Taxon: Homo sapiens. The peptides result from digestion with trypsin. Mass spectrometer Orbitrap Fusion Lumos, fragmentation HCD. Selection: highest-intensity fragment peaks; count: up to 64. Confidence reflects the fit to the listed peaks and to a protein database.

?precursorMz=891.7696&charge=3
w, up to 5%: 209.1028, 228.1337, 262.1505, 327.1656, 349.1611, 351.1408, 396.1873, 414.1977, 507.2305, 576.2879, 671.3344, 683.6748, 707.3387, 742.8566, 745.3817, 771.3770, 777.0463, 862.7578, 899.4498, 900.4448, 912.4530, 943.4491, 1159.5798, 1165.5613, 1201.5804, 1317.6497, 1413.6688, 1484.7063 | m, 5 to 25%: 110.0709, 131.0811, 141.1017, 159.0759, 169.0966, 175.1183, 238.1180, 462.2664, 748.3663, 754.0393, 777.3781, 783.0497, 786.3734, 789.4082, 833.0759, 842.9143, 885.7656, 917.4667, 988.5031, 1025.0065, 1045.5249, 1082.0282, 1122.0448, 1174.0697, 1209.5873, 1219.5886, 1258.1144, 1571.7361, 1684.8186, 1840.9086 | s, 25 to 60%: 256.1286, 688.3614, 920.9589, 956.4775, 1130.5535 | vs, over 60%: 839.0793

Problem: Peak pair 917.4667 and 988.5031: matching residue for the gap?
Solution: That is a gap of 71.0364, so it matches alanine (A) (residue mass 71.0371).

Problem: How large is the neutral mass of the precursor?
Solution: 2672.287 Da, which is the difference m/z − 1.00728 multiplied by 3.

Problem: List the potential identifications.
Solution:
* SAPASPNHAGVLSAH(+57.02)SSGAQTPESLSR | 90%

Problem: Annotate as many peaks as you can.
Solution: 110.0709: imm H; 131.0811: a2; 141.1017: int AP-CO; 159.0759: b2; 169.0966: int AP; 175.1183: y1; 209.1028: int HA; 228.1337: a3; 238.1180: b3-H2O; 256.1286: b3; 262.1505: y2; 327.1656: b4; 349.1611: int PNH; 396.1873: b5-H2O; 414.1977: b5; 462.2664: y4; 576.2879: int PNHAGV; 671.3344: y6-NH3; 688.3614: y6; 707.3387: y13++; 742.8566: y14++; 771.3770: b16++; 786.3734: y15++; 789.4082: y7; 839.0793: y25+++; 842.9143: y16++; 862.7578: y26+++; 885.7656: precursor-H2O+++; 899.4498: y8-H2O; 900.4448: y8-NH3; 912.4530: y18-NH3++; 917.4667: y8; 920.9589: y18++; 956.4775: y19++; 988.5031: y9; 1025.0065: y20++; 1045.5249: y10; 1082.0282: y21++; 1122.0448: y22-NH3++; 1130.5535: y22++; 1165.5613: y23-NH3++; 1174.0697: y23++; 1201.5804: y12-H2O; 1209.5873: y24++; 1219.5886: y12; 1258.1144: y25++; 1413.6688: y13; 1484.7063: y14; 1571.7361: y15; 1684.8186: y16; 1840.9086: y18